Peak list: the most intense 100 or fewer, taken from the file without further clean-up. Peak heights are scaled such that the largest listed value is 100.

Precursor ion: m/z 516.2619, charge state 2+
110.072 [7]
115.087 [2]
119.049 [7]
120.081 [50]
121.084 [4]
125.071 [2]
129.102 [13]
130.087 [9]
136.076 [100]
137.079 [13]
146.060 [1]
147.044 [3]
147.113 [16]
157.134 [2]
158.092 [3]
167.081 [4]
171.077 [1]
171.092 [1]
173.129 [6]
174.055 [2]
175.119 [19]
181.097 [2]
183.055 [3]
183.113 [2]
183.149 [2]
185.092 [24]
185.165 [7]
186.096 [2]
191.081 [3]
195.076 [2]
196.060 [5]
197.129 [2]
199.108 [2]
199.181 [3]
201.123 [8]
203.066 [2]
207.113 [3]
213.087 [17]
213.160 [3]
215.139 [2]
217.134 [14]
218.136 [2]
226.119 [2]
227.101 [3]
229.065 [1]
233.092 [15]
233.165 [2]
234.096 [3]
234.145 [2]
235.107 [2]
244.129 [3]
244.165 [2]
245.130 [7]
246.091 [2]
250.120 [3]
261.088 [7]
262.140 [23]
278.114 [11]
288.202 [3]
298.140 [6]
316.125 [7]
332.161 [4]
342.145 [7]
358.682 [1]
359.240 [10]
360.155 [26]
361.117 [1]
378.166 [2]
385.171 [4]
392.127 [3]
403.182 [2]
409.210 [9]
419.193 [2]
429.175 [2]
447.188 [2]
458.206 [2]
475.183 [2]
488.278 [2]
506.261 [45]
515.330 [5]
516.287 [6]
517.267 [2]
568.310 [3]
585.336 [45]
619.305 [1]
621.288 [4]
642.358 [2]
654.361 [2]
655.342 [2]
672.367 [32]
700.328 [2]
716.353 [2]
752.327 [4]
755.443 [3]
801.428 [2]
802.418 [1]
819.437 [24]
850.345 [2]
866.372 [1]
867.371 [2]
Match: DPFSPEALR [99%]
Modifications: none; Molecular formula: C46H70N12O15; Calculated monoisotopic mass: 1030.5084 Da; Precursor error: +0.9 ppm; Intensity explained: 39%; Residues whose order the peaks leave open: D1-P2
Peak identities: 175.12 -> y1, 288.20 -> y2, 359.24 -> y3, 488.28 -> y4, 585.34 -> y5, 672.37 -> y6, 819.44 -> y7, 213.09 -> b2, 360.16 -> b3, 447.19 -> b4, 158.09 -> y1-NH3, 568.31 -> y5-NH3, 654.36 -> y6-H2O, 655.34 -> y6-NH3, 801.43 -> y7-H2O, 195.08 -> b2-H2O, 342.15 -> b3-H2O, 429.18 -> b4-H2O, 185.09 -> a2, 332.16 -> a3, 419.19 -> a4, 298.14 -> int. PEA, 385.17 -> int. SPEA, 120.08 -> imm(F), 121.08 -> imm(F) isotope, 186.10 -> a2 isotope

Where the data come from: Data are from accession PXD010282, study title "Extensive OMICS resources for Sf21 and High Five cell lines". The study's record names Spodoptera frugiperda and Trichoplusia ni. Protein cleavage by trypsin. Note that fragments of known charge are reported as if singly charged.